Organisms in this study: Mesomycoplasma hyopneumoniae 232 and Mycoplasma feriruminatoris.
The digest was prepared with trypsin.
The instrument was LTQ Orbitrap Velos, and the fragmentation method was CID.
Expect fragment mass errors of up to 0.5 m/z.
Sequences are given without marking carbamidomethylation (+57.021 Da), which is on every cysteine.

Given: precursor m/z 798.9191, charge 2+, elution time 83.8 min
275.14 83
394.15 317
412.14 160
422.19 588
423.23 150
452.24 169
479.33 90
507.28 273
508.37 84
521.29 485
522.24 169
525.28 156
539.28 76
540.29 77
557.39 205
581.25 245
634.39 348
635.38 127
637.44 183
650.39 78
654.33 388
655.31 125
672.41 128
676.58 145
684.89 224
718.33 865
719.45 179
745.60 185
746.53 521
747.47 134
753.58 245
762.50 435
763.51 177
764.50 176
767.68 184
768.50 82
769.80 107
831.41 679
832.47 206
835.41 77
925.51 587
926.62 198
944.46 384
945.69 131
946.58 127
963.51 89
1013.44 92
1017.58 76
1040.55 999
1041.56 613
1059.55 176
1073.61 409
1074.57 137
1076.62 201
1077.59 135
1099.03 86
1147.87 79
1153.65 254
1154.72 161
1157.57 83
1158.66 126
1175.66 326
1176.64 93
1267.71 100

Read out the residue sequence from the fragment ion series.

The precursor sits at m/z 798.9191 with charge 2+, so the neutral mass is 1595.824 Da.

Beginning at water plus a proton (19.018), read the y ions from the C-terminus:
y2 275.14: +256.12 = a gap consistent with K/Q + K/Q
y3 422.19: +147.05 = F
y4 521.29: +99.10 = V
y5 634.39: +113.10 = L/I
y6 762.50: +128.11 = K/Q
y7 925.51: +163.01 = Y
y8 1040.55: +115.04 = D
y9 1153.65: +113.10 = L/I
y10 1267.71: +114.06 = N
Delta mass, final y ion to intact peptide (MH+): 329.12 = a gap that this step does not resolve

b series, read from the N-terminus, starting from a proton (1.007):
b 557.39: +556.38 = a gap that this step does not resolve
b 672.41: +115.02 = D
b 835.41: +163.00 = Y
b 963.51: +128.10 = K/Q
b 1076.62: +113.11 = L/I
b 1175.66: +99.04 = V
Taking water and the last b ion from MH+ leaves 403.16 = a gap that this step does not resolve

Putting the steps together: [gap 329.12]NLDY(K/Q)LVF[gap 256.12]. This is not a full sequence. Leu and Ile weigh the same, so both are written L.

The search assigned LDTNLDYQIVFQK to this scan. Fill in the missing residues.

The gap of 329.12 is LDT, calculated 329.159.
The gap of 256.12 is QK, calculated 256.154.
Calculated mass 1595.820 Da; observed 1595.824 Da.

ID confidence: 99%
Marked peaks:
mz,ion
275.14,y2
422.19,y3
423.23,y3 iso1
521.29,y4
522.24,y4 iso1
539.28,b5-H2O
540.29,b5-NH3
557.39,b5
634.39,y5
635.38,y5 iso1
654.33,b6-H2O
672.41,b6
684.89,y11 2+
762.50,y6
763.51,y6 iso1
835.41,b7
925.51,y7
926.62,y7 iso1
963.51,b8
1040.55,y8
1041.56,y8 iso1
1059.55,b9-NH3
1076.62,b9
1077.59,b9 iso1
1153.65,y9
1154.72,y9 iso1
1157.57,b10-H2O
1158.66,b10-NH3
1175.66,b10
1176.64,b10 iso1
1267.71,y10